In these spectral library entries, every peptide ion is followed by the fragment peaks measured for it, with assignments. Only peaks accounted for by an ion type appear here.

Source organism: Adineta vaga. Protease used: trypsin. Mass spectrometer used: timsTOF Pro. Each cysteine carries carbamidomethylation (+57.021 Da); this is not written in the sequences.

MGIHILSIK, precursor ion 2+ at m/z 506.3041
223.154 11 int IH-CO
251.151 13 int IH
260.197 23 y2+
296.196 11 int ILS-H2O
308.175 20 int GIH
314.207 7 int ILS
347.232 29 y3+
355.736 39 y6++
364.234 29 int IHI
411.218 51 a4+
433.250 26 b8++
439.212 59 b4+
440.785 36 y8++
442.303 7 y4-H2O+
451.266 28 int HILS
460.314 82 y4+
477.321 9 int IHIL
497.296 13 precursor-H2O++
524.304 39 a5+
552.297 82 b5+
555.393 9 y5-H2O+
573.398 90 y5+
637.387 11 a6+
665.383 60 b6+
710.457 100 y6+
724.418 12 a7+
734.401 90 b7-H2O+
752.413 80 b7+
823.540 15 y7+
847.486 16 b8-H2O+
880.562 46 y8+
How sure: 99%

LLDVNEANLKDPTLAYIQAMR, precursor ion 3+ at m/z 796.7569
342.204 43 b3+
413.276 24 a4+
441.274 8 b4+
458.190 8 int DVNE
505.255 39 y4+
555.318 8 b5+
582.316 25 y10++
618.338 53 y5+
684.361 11 b6+
703.367 8 b13-H2O++
703.878 19 y12++
712.376 15 b13++
738.367 11 b7-NH3+
760.410 17 y13++
768.917 14 b14++
769.416 23 b14++ isotope
781.403 97 y6+
791.085 25 precursor-NH3+++
804.436 12 b15++
817.435 15 y14++
852.402 9 b8-NH3+
852.440 98 y7+
852.954 25 y15++
917.487 29 y16++
965.516 43 y8+
974.500 42 y17++
975.003 81 y17++ isotope
982.521 15 b9+
1024.028 15 y18++
1081.548 100 y19++
1138.093 17 y20++
1163.621 31 y10+
1225.642 10 b11+
1278.642 11 y11+
How sure: 99%

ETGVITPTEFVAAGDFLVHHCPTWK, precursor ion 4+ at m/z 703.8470
333.192 6 y2+
359.193 8 a4+
369.178 23 b4-H2O+
371.227 8 int TGVI
387.188 7 b4+
429.201 13 int TPTE
447.225 7 int EFVA
475.215 10 int PTEF
482.261 18 b5-H2O+
500.274 14 b5+
531.294 17 y4+
574.288 9 int PTEFV
583.306 29 b6-H2O+
589.301 11 y9++
601.319 29 b6+
662.837 9 y10++
691.323 21 y5+
720.346 7 y11++
720.844 8 y11++ isotope
738.029 19 y19+++
748.858 56 y12++
784.378 47 y13++
784.881 50 y13++ isotope
799.416 9 b8+
810.889 9 y14-H2O++
819.895 100 y14++
828.381 18 y6+
869.433 25 y15++
869.932 34 y15++ isotope
910.449 16 b9-H2O+
928.459 29 b9+
942.958 17 y16++
943.467 28 y16++ isotope
965.440 34 y7+
1057.523 10 b10-H2O+
1058.004 6 y18++
1058.510 13 y18++ isotope
1064.504 8 y8+
1065.511 9 y8+ isotope
1075.530 16 b10+
1106.535 11 y19++
How sure: 99%

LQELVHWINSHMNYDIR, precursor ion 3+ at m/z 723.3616
225.125 13 b2-NH3+
242.150 13 b2+
243.134 9 int EL
288.203 100 y2+
371.194 30 b3+
484.275 17 b4+
575.264 10 y9++
599.967 12 y14+++
679.356 10 b11++
680.327 21 y5+
717.352 10 precursor-H2O+++
720.408 29 b6+
793.372 57 y12++
811.367 23 y6+
842.900 35 y13++
883.423 10 b14++
940.948 45 b15++
941.442 68 b15++ isotope
963.962 60 y15++
1019.491 14 y16-NH3++
1035.462 15 y8+
How sure: 99%